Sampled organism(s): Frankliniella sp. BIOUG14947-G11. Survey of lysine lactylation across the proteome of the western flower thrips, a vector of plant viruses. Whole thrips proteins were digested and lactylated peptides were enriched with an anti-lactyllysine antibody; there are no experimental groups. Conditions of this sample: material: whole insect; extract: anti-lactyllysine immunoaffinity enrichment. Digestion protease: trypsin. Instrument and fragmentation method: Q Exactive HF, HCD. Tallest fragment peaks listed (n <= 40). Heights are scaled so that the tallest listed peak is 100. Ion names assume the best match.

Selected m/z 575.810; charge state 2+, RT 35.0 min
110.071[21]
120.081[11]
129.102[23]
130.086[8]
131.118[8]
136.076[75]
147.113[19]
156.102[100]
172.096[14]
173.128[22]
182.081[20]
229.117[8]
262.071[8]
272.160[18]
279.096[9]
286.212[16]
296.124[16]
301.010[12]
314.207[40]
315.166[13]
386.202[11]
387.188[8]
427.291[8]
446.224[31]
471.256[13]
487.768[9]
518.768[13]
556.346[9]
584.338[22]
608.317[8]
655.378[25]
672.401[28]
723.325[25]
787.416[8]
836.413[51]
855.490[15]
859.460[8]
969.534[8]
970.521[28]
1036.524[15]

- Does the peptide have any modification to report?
  Yes, namely lactylation on K7.

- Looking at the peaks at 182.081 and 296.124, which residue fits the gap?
  Subtraction gives 114.043, which matches the residue mass of asparagine (N) (114.043).

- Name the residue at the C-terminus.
  Y, that is, tyrosine.

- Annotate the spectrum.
  136.076: Imm-Y, 182.081: y1+, 279.096: y2-NH3+, 296.124: y2+, 386.202: int(AK(lac)N), 471.256: b4+, 556.346: a5+, 584.338: b5+, 655.378: b6+, 855.490: b7+, 969.534: b8+

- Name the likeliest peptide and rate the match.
  1. KDNIIAK(lac)NY (confidence 0.90)